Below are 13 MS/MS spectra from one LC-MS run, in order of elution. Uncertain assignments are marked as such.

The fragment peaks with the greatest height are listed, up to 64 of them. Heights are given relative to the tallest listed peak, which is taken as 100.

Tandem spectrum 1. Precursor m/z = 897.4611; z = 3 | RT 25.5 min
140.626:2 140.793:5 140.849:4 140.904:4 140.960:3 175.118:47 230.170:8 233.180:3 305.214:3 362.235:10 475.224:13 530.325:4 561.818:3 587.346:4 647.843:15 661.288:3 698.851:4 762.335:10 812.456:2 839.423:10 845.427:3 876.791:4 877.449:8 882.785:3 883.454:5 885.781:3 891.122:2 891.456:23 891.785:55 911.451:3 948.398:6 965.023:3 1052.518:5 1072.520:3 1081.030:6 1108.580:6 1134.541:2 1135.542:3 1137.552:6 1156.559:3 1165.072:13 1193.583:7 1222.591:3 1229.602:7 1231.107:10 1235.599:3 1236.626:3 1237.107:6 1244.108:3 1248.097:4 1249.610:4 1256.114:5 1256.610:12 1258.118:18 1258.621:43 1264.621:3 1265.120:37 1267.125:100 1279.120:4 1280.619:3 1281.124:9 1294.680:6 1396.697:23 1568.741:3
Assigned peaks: none
Best candidate: not identified
Precursor neutral mass: 2689.361 Da

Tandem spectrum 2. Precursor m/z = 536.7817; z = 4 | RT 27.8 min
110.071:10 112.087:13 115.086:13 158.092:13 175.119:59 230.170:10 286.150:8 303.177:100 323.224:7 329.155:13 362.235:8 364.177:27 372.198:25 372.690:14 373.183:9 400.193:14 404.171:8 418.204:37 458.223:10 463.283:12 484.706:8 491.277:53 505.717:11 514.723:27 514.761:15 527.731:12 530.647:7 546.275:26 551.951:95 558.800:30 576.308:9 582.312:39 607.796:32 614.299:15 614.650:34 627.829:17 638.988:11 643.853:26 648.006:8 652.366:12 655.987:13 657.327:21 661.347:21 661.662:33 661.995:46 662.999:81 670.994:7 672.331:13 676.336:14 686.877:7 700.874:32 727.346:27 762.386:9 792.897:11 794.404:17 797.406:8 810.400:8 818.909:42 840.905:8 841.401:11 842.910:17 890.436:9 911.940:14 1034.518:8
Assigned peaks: y1 +R (175.119), y3 +GA (303.177), y4 +D (418.204), y7 2+ +P(ox)GR (372.690), y9 2+ +GN (458.223), y10 2+ +I (514.761), y12 2+ +GE (607.796), y16 3+ (551.951), b1 +(tmtpro)-G (362.235), b2 +E (491.277), b4 +P(ox)G (661.347), b8 2+ (558.800), b10 2+ +IG (643.853), b11 2+ +N (700.874), b14 3+ +P(ox)GR (576.308), b15 3+ +D (614.650), y1-NH3 (158.092), y3-NH3 (286.150), y4-H2O (400.193), y6-NH3 (614.299), y7-NH3 (727.346), y7-NH3 2+ (364.177), y15-NH3 2+ (762.386), y16-NH3 2+ (818.909), a2 (463.283), internal-GRD (329.155), imm R-NH3 (112.087)
Best candidate: (tmtpro)-GEP(ox)GLRGEIGNP(ox)GRDGAR
Estimated confidence: 75%
Could also be: none
Precursor neutral mass: 2143.098 Da

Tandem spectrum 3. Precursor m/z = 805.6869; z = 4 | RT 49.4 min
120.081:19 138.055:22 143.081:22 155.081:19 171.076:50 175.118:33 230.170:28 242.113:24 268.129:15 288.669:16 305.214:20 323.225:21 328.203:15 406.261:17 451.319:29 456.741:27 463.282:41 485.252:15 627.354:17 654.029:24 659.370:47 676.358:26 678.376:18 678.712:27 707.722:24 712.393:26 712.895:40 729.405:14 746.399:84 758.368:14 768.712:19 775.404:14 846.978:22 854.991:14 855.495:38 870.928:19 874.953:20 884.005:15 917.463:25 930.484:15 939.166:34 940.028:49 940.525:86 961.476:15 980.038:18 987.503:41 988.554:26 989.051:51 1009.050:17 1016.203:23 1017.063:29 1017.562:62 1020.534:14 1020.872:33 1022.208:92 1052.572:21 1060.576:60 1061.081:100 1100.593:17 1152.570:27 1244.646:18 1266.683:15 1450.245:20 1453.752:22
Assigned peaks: y1 +R (175.118), y6 2+ (328.203), y14 2+ (854.991), y16 2+ +P(ox)G (940.028), y17 2+ +P (988.554), y17 3+ (659.370), y18 2+ +G (1017.063), y18 3+ (678.376), y19 2+ +S (1060.576), b1 +(tmtpro)-T (406.261), b2 +G (463.282), b5 +P(ox)P(ox)G (746.399), b7 +PS (930.484), b8 +G (987.503), b9 +I (1100.593), b11 +SG (1244.646), y17-NH3 2+ (980.038), internal-GPS (242.113), internal-P(ox)GP (268.129), intact tag (305.214), y18 3+ iso1 (678.712), y16 2+ iso1 (940.525), y17 2+ iso1 (989.051), y18 2+ iso1 (1017.562), y19 2+ iso1 (1061.081)
Best candidate: (tmtpro)-TGP(ox)P(ox)GPSGISGPP(ox)GPP(ox)GPAGK(tmtpro)EGLRGPR
Estimated confidence: 35%
Could also be: none
Precursor neutral mass: 3218.718 Da

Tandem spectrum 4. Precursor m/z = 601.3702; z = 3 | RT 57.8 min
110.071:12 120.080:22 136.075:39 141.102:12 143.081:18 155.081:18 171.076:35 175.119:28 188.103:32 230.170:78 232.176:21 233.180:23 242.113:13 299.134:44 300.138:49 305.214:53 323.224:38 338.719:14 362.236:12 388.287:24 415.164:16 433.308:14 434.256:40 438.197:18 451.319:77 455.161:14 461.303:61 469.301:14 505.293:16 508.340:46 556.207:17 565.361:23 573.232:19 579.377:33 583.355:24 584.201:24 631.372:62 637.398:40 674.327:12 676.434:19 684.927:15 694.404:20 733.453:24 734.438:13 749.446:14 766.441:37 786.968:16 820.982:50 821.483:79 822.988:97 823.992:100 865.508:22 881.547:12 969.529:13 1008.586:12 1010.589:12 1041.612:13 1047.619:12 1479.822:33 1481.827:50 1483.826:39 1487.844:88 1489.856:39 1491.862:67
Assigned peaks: y1 +K(tmtpro) (451.319), y2 +W (637.398), y3 +Q(deam) (766.441), y4 +V (865.508), y6 2+ +AK(tmtpro) (684.927), b1 +(tmtpro)-E (434.256), b2 +A (505.293), b3 2+ +K(tmtpro) (469.301), b5 2+ +VQ(deam) (583.355), y1-H2O (433.308), intact tag (305.214)
Best candidate: (tmtpro)-EAK(tmtpro)VQ(deam)WK(tmtpro)
Estimated confidence: 90%
Could also be: none
Molecular formula: C65[13C]21H139N13[15N]6O21 | Explained intensity: 17% | Precursor neutral mass: 1801.089 Da

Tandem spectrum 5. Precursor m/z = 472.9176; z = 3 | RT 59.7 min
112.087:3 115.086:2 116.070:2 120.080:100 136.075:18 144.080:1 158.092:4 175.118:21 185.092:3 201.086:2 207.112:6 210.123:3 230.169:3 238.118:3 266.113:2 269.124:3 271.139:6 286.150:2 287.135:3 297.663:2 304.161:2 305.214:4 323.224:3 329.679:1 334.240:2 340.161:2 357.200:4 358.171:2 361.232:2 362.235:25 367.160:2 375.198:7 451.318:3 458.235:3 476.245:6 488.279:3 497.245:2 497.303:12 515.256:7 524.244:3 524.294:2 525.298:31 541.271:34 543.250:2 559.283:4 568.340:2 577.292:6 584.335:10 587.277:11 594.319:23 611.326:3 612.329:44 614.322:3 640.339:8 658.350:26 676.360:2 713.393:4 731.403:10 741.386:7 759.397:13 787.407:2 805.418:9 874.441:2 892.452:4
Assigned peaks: y1 +R (175.118), y2 +E (304.161), y3 +A (375.198), y4 +T (476.245), y5 +T(-h2o) (559.283), y6 +V (658.350), y6 2+ (329.679), y7 +F (805.418), y8 +S (892.452), b1 +(tmtpro)-G (362.235), b2 +Y (525.298), b3 +S (612.329), b4 +F (759.397), y1-NH3 (158.092), y2-H2O (286.150), y2-NH3 (287.135), y3-NH3 (358.171), y4-H2O (458.235), y5-H2O (541.271), y5-H2O 2+ (271.139), y6-H2O (640.339), y7-H2O (787.407), y8-H2O (874.441), b3-H2O (594.319), b4-H2O (741.386), a1 (334.240), a2 (497.303), a3 (584.335), a4 (731.403), internal-T(-h2o)T (185.092), internal-AE (201.086), imm R-NH3 (112.087), imm F (120.080), imm Y (136.075), intact tag (305.214)
Best candidate: (tmtpro)-GYSFVT(-h2o)TAER
Estimated confidence: 80%
Could also be: (tmtpro)-GYSFVTT(-h2o)AER, 5%
These differ only in where the modification sits.
Precursor neutral mass: 1415.731 Da

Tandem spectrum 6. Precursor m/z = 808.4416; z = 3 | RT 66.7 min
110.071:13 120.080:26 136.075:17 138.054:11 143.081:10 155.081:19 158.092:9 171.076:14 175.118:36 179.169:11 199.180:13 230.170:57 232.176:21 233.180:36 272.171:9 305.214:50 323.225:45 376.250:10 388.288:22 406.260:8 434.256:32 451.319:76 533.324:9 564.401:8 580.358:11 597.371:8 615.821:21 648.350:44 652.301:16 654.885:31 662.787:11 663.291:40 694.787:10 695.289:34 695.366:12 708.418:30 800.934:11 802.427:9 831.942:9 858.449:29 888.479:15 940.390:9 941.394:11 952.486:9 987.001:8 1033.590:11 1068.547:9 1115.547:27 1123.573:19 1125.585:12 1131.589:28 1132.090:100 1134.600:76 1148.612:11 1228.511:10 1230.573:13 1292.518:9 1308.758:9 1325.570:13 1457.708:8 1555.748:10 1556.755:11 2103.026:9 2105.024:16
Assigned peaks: y1 +K(tmtpro) (451.319), y2 +Q(deam) (580.358), y3 +Q (708.418), y5 +ED (952.486), y6 +Y (1115.547), y7 +D (1230.573), y8 2+ +K(tmtpro) (831.942), y9 2+ +L (888.479), b1 +(tmtpro)-E (434.256), b2 +V (533.324), b3 +D (648.350), b5 2+ +LK(tmtpro) (597.371), b6 +D (1308.758), b6 2+ (654.885), b8 2+ +YE (800.934), b9 2+ +D (858.449), b11 2+ +QQ(deam) (987.001), a1 (406.260), parent-H2O 3+ (802.427), imm Y (136.075), intact tag (305.214)
Best candidate: (tmtpro)-EVDLK(tmtpro)DYEDQQ(deam)K(tmtpro)
Estimated confidence: 98%
Could also be: none
Molecular formula: C88[13C]21H174N18[15N]6O36 | Explained intensity: 34% | Precursor neutral mass: 2422.303 Da

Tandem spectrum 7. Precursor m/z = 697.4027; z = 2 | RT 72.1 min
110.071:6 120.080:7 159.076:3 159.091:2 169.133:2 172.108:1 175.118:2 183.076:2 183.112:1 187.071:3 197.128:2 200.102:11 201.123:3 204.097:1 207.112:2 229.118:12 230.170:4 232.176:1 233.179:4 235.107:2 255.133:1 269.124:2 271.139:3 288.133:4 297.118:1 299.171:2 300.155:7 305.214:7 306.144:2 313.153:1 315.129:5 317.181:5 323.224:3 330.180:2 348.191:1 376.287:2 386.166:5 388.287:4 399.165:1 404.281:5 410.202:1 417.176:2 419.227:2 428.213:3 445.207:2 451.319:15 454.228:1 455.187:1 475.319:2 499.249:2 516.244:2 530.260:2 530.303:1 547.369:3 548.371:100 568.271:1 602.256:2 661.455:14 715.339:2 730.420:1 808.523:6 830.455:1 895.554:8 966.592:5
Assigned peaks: y1 +K(tmtpro) (451.319), y2 +P (548.371), y3 +L (661.455), y4 +F (808.523), y5 +S (895.554), y6 +A (966.592), b2 +LD (229.118), b3 +A (300.155), b4 +Q (428.213), b5 +A (499.249), b4-H2O (410.202), b6-H2O (568.271), b7-H2O (715.339), a2 (201.123), internal-AS (159.076), internal-AQ-CO (172.108), internal-DA (187.071), internal-AQ (200.102), internal-SF-CO (207.112), internal-SF (235.107), internal-AQA (271.139), internal-ASF-H2O (288.133), internal-ASF (306.144), internal-DAQ (315.129), internal-SFL-H2O (330.180), internal-SFL (348.191), internal-DAQA (386.166), internal-ASFL (419.227), imm F (120.080), intact tag (305.214)
Best candidate: LDAQASFLPK(tmtpro)
Estimated confidence: 99%
Could also be: none
Molecular formula: C58[13C]7H105N13[15N]2O18 | Explained intensity: 76% | Precursor neutral mass: 1392.791 Da

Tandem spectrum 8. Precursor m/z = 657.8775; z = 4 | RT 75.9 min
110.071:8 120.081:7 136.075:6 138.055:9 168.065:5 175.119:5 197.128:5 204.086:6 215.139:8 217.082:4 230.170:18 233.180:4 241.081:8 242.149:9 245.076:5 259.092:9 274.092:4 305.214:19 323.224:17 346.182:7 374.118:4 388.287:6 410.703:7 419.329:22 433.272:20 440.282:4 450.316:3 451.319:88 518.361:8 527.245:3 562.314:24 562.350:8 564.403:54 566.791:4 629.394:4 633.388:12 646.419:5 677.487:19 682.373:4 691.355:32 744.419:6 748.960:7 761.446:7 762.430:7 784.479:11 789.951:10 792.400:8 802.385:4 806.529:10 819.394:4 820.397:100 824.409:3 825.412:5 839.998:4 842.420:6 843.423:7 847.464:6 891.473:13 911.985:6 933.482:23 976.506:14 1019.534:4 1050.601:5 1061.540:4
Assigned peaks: none
Best candidate: none found
Precursor neutral mass: 2627.481 Da

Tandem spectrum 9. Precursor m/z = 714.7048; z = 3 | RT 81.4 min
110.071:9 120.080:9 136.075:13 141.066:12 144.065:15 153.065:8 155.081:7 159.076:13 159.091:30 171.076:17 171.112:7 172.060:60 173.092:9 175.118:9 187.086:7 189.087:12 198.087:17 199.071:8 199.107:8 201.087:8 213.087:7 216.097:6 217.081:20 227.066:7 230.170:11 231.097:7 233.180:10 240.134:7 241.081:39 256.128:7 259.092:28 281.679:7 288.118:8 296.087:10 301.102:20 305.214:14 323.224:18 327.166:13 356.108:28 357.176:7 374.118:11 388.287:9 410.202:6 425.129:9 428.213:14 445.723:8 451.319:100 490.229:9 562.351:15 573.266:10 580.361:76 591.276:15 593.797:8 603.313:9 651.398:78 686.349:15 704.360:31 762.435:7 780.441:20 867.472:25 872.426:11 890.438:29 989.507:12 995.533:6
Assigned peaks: y1 +K(tmtpro) (451.319), y2 +E (580.361), y3 +A (651.398), y4 +E (780.441), y5 +S (867.472), y7 +GA (995.533), b2 +TP (199.107), b4 +SA (357.176), b5 +A (428.213), b6 +Y (591.276), b7 +L (704.360), b8 +W (890.438), b9 +V (989.507), y2-H2O (562.351), y2-H2O 2+ (281.679), y4-H2O (762.435), b5-H2O (410.202), b6-H2O (573.266), b7-H2O (686.349), b8-H2O (872.426), a2 (171.112), internal-SA-H2O (141.066), internal-SA (159.076), internal-EA-CO (173.092), internal-SE-CO (189.087), internal-GTG-H2O (198.087), internal-SE-H2O (199.071), internal-EA (201.087), internal-GTG (216.097), internal-SE (217.081), internal-PSA (256.128), internal-ASE (288.118), internal-PSAA (327.166), internal-PSAAY (490.229), internal-PSAAYL (603.313), imm Y (136.075), imm W (159.091), intact tag (305.214)
Best candidate: TPSAAYLWVGTGASEAEK(tmtpro)
Estimated confidence: 99%
Could also be: none
Molecular formula: C90[13C]7H149N21[15N]2O31 | Explained intensity: 65% | Precursor neutral mass: 2141.093 Da

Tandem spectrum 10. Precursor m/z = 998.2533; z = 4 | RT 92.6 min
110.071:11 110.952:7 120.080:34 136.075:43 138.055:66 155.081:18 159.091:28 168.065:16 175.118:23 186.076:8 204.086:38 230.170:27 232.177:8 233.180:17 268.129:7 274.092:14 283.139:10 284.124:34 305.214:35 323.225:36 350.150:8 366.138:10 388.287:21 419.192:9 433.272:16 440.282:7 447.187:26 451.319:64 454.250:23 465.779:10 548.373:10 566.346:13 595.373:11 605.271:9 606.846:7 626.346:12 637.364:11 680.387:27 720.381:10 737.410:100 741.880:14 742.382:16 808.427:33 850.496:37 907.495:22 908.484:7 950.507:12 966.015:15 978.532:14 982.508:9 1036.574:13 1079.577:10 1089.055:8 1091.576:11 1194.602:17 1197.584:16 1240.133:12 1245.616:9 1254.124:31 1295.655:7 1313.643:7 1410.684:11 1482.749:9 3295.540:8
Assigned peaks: y1 +K(tmtpro) (451.319), y2 +D (566.346), y3 +N (680.387), y4 +G (737.410), y5 +L (850.496), y6 +W (1036.574), y10 (1482.749), y10 2+ (741.880), b1 +(tmtpro)-Q (433.272), b3 +GF (637.364), b5 +GN (808.427), b6 +V (907.495), b7 +A (978.532), b8 +T (1079.577), b9 +N(deam) (1194.602), b10 +T (1295.655), b11 +D (1410.684), b13 2+ +GK(tmtpro) (950.507), b15 2+ +NY (1089.055), b17 2+ +C(cam)G (1197.584), b18 2+ +L (1254.124), y4-NH3 (720.381), b18-NH3 2+ (1245.616), internal-PG (155.081), internal-PGE (284.124), internal-YW (350.150), internal-PGEY (447.187), imm F (120.080), imm Y (136.075), imm W (159.091), intact tag (305.214), y10 2+ iso1 (742.382)
Best candidate: (tmtpro)-QGFGNVATN(deam)TDGK(tmtpro)NYC(cam)GLPGEYWLGNDK(tmtpro) isolated at M+1
Estimated confidence: 90%
Could also be: none
Molecular formula: C158[13C]21H269N39[15N]6O55S | Explained intensity: 61% | Precursor neutral mass: 3988.984 Da (M+1 peak)

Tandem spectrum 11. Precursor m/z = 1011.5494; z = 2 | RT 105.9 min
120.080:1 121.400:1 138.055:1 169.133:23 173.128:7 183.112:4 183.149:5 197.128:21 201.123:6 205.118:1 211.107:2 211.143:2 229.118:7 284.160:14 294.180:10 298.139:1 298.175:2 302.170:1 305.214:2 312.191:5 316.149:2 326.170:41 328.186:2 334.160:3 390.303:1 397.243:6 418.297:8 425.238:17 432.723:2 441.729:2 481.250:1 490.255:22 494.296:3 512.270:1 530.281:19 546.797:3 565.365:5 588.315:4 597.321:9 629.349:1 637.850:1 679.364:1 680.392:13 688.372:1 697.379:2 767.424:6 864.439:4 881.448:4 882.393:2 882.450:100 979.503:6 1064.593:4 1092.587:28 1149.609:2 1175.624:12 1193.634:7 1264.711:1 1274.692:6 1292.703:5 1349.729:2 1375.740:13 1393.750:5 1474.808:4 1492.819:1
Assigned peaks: y2 +VS (205.118), y3 +E (334.160), y5 +PV (530.281), y6 +V (629.349), b1 +(tmtpro)-L (418.297), b2 +F (565.365), b3 +D (680.392), b4 +S (767.424), b5 +D (882.450), b6 +P (979.503), b7 +I (1092.587), b8 +T (1193.634), b9 +V (1292.703), b10 +T (1393.750), b11 +V (1492.819), y3-H2O (316.149), y5-H2O (512.270), b5-H2O (864.439), b8-H2O (1175.624), b9-H2O (1274.692), b10-H2O (1375.740), b11-H2O (1474.808), a1 (390.303), a7 (1064.593), a9 (1264.711), internal-VP-CO (169.133), internal-TV-CO (173.128), internal-TV-H2O (183.112), internal-PI-CO (183.149), internal-VP (197.128), internal-TV (201.123), internal-VE-H2O (211.107), internal-PI (211.143), internal-VE (229.118), internal-TVT-H2O (284.160), internal-PIT-H2O (294.180), internal-TVP (298.175), internal-TVT (302.170), internal-PIT (312.191), internal-DPI (326.170), internal-VEV (328.186), internal-VTVP (397.243), internal-VPVE (425.238), imm F (120.080), intact tag (305.214)
Best candidate: (tmtpro)-LFDSDPITVTVPVEVS
Estimated confidence: 99%
Could also be: none
Molecular formula: C86[13C]7H149N17[15N]2O30 | Explained intensity: 87% | Precursor neutral mass: 2021.084 Da | Peptide ends: one end was not made by the enzyme

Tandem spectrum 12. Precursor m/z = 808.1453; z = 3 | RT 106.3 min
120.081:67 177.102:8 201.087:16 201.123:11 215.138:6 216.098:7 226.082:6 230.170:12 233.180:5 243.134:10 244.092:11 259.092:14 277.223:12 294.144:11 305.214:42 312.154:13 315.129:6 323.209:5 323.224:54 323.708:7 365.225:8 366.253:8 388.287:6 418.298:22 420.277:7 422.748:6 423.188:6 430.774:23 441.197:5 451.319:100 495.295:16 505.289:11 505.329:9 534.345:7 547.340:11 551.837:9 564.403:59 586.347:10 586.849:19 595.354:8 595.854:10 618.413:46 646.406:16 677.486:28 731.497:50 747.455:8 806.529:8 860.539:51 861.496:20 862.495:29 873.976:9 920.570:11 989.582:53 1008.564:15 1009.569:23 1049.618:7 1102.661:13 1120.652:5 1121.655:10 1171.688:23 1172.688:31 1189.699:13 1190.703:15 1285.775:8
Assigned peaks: y1 +K(tmtpro) (451.319), y2 +L (564.403), y3 +L (677.486), y4 +Q(deam) (806.529), y5 +N (920.570), y6 +E (1049.618), y7 +A (1120.652), b1 +(tmtpro)-L (418.298), b2 +S (505.329), b3 +L (618.413), b4 +L (731.497), b5 +E (860.539), b6 +E (989.582), b7 +L (1102.661), b8 +S (1189.699), b8-H2O (1171.688), internal-AE (201.087), internal-SL (201.123), internal-LE-CO (215.138), internal-EN-CO (216.098), internal-EN-H2O (226.082), internal-LE (243.134), internal-EN (244.092), internal-EE (259.092), internal-AEN (315.129), intact tag (305.214), b8-H2O iso1 (1172.688), b8 iso1 (1190.703)
Best candidate: (tmtpro)-LSLLEELSLAENQ(deam)LLK(tmtpro)
Estimated confidence: 90%
Could also be: (tmtpro)-LSLLEELSLAEN(deam)QLLK(tmtpro), 10%
These differ only in where the modification sits.
Molecular formula: C97[13C]14H190N20[15N]4O34 | Explained intensity: 57% | Precursor neutral mass: 2421.414 Da

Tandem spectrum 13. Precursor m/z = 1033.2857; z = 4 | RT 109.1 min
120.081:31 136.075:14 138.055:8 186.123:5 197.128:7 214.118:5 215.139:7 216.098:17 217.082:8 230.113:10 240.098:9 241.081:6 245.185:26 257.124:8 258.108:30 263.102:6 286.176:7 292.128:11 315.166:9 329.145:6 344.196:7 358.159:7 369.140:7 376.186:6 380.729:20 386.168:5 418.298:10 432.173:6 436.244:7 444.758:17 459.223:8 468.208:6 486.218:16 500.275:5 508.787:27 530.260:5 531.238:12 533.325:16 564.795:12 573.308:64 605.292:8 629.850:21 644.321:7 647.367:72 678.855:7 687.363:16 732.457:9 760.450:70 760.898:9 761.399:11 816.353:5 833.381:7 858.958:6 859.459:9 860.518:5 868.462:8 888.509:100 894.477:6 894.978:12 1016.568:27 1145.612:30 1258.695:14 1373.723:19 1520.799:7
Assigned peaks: y2 +IL (245.185), b1 +(tmtpro)-L (418.298), b2 +D (533.325), b3 +N (647.367), b4 +L (760.450), b5 +Q (888.509), b6 +Q (1016.568), b7 +E (1145.612), b8 +I (1258.695), b9 +D (1373.723), b10 +F (1520.799), a4 (732.457), a5 (860.518), internal-NV-CO (186.123), internal-LT-H2O (197.128), internal-NV (214.118), internal-LT (215.139), internal-SQ (216.098), internal-SE (217.082), internal-QT (230.113), internal-QE-H2O (240.098), internal-QQ (257.124), internal-QE (258.108), internal-DF (263.102), internal-LTA (286.176), internal-YQ (292.128), internal-TNV (315.166), internal-QAE (329.145), internal-EID (358.159), internal-IDF (376.186), internal-QQE (386.168), internal-SETN (432.173), internal-QEID (486.218), imm F (120.081), imm Y (136.075)
Best candidate: (tmtpro)-LDNLQQEIDFLTALYQAELSQM(ox)QTQISETNVIL
Estimated confidence: 85%
Could also be: none
Molecular formula: C175[13C]7H294N42[15N]2O62S | Explained intensity: 65% | Precursor neutral mass: 4129.114 Da | Peptide ends: one end was not made by the enzyme

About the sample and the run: Material from Homo sapiens was analysed. The protease used was trypsin. Run on Orbitrap Exploris 480, fragmented with HCD.